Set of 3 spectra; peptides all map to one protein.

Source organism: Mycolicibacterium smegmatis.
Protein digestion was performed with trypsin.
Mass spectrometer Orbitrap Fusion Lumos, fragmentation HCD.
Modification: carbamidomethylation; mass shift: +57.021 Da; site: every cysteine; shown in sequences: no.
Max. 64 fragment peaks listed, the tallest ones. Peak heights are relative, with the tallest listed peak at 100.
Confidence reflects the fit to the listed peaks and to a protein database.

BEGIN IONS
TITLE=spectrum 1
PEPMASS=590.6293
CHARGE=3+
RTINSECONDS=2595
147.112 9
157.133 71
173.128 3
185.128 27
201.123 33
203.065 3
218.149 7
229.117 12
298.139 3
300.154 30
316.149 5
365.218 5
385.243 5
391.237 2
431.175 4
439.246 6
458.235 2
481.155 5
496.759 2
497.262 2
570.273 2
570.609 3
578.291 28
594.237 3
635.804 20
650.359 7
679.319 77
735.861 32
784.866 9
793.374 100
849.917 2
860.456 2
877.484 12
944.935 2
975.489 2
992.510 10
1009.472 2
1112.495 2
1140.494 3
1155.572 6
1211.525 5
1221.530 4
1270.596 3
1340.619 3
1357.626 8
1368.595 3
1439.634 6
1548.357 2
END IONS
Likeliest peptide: ALDISDYDQVREFAK
ID confidence: 99%
Fragment assignments:
| m/z | ion |
|---|---|
| 147.112 | y1 |
| 157.133 | a2 |
| 185.128 | b2 |
| 201.123 | y2-NH3 |
| 203.065 | SD internal |
| 218.149 | y2 |
| 229.117 | LD internal |
| 298.139 | DIS-H2O internal |
| 300.154 | b3 |
| 316.149 | DIS internal |
| 365.218 | y3 |
| 431.175 | DISD internal |
| 439.246 | y7++ |
| 481.155 | SDYD internal |
| 496.759 | y8++ |
| 497.262 | y8++ isotope |
| 578.291 | y9++ |
| 635.804 | y10++ |
| 650.359 | y5 |
| 679.319 | y11++ |
| 735.861 | y12++ |
| 784.866 | y13-NH3++ |
| 793.374 | y13++ |
| 849.917 | y14++ |
| 860.456 | y7-NH3 |
| 877.484 | y7 |
| 975.489 | y8-NH3 |
| 992.510 | y8 |
| 1155.572 | y9 |
| 1270.596 | y10 |
| 1357.626 | y11 |

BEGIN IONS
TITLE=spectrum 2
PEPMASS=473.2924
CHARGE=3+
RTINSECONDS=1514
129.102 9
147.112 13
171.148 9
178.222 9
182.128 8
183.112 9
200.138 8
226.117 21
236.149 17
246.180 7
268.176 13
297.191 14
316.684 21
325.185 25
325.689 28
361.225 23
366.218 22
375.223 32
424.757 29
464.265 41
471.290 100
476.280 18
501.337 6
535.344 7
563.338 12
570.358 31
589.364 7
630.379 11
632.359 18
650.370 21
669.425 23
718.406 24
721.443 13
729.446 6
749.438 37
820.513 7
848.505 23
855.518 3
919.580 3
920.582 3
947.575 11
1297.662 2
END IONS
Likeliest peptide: HRIGVSVVVPGAVK
ID confidence: 99%
Fragment assignments:
| m/z | ion |
|---|---|
| 129.102 | y1-H2O |
| 147.112 | y1 |
| 226.117 | PGA internal |
| 236.149 | y5++ |
| 246.180 | y2 |
| 316.684 | b6-H2O++ |
| 325.185 | VPGA internal |
| 325.689 | b6++ |
| 366.218 | b7-H2O++ |
| 375.223 | b7++ |
| 424.757 | b8++ |
| 471.290 | y5 |
| 535.344 | a5 |
| 563.338 | b5 |
| 570.358 | y6 |
| 632.359 | b6-H2O |
| 650.370 | b6 |
| 669.425 | y7 |
| 721.443 | a7 |
| 749.438 | b7 |
| 820.513 | a8 |
| 848.505 | b8 |
| 855.518 | y9 |
| 919.580 | a9 |
| 920.582 | a9 isotope |
| 947.575 | b9 |

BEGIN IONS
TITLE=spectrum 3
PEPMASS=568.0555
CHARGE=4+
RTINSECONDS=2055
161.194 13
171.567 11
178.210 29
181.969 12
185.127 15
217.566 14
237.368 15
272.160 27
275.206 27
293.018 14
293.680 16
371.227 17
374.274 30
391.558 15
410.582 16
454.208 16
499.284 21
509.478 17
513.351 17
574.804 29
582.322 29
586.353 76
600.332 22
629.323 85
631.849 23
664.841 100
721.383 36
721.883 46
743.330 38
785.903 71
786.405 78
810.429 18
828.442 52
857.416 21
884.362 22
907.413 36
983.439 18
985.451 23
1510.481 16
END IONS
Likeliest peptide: TGLVQTVEIAGVDREDPDVKK
ID confidence: 99%
Fragment assignments:
| m/z | ion |
|---|---|
| 185.127 | IA internal |
| 272.160 | b3 |
| 275.206 | y2 |
| 293.680 | y5++ |
| 371.227 | b4 |
| 374.274 | y3 |
| 499.284 | b5 |
| 582.322 | b6-H2O |
| 586.353 | y5 |
| 600.332 | b6 |
| 629.323 | y11++ |
| 664.841 | y12++ |
| 721.383 | y13++ |
| 721.883 | y13++ isotope |
| 785.903 | y14++ |
| 786.405 | y14++ isotope |
| 810.429 | b8-H2O |
| 828.442 | b8 |

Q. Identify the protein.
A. Short chain dehydrogenase (MSMEG_1011, A0QR74).

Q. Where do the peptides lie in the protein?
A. ALDISDYDQVREFAK (65-79), HRIGVSVVVPGAVK (181-194), TGLVQTVEIAGVDREDPDVKK (195-215).

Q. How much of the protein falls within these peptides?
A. 50 of 287 residues (17%).